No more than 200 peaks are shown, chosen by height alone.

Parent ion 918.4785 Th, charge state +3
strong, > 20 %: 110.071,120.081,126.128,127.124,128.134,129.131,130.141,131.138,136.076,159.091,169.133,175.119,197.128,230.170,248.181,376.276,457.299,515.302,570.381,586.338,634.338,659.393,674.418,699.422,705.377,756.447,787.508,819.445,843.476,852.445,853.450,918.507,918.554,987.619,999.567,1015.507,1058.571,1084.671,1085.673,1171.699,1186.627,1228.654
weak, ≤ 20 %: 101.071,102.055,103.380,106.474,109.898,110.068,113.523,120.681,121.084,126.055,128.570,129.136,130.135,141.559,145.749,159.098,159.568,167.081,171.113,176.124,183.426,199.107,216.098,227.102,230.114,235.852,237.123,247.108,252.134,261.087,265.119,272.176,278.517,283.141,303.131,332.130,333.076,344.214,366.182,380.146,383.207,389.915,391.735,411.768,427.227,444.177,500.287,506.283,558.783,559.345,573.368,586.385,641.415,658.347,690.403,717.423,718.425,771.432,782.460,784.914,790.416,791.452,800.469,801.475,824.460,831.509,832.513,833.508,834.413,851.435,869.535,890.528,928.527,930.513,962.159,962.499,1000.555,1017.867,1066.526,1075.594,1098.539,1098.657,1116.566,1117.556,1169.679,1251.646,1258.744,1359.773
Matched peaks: 175.119 y1 +R, 573.368 y5, 674.418 y6 +T, 787.508 y7 +L, 987.619 y9 +SI, 1084.671 y10 +P, 1171.699 y11 +S, 1258.744 y12 +S, 1359.773 y13 +T, 819.445 y15++ +YD, 506.283 b2 +(tmt)-FE, 634.338 b3 +Q, 705.377 b4 +A, 852.445 b5 +F, 1015.507 b6 +Y, 1116.566 b7 +T, 1098.539 b7-H2O, 380.146 internal-TYD, 101.071 Imm-Q, 102.055 Imm-E, 120.081 Imm-F, 136.076 Imm-Y, 230.170 intact tag, 126.128 reporter, 127.124 reporter, 128.134 reporter, 129.131 reporter, 129.136 reporter, 130.135 reporter, 130.141 reporter, 131.138 reporter, 121.084 Imm-F iso1, 176.124 y1 iso1, 853.450 b5 iso1, 1085.673 y10 iso1
Best candidate: (tmt)-FEQAFYTYDTSSPSILTLTAIR
Conf.: high
Molecular formula: C124[13C]4H194N27[15N]O39
Monoisotopic mass: 2752.4163 Da
Mass error: -0.9 ppm
Matched intensity: 46%
Cleavages seen: 15 of 21
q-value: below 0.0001
Stretches of unproven order: F1-E2, Y8-D9, S14-I15, L18-I21

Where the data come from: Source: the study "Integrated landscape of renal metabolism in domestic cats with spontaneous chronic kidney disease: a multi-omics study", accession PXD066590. Organism(s): Felis catus. Sample conditions: material: kidney medulla. enzyme=trypsin. Instrument | Orbitrap Fusion Lumos.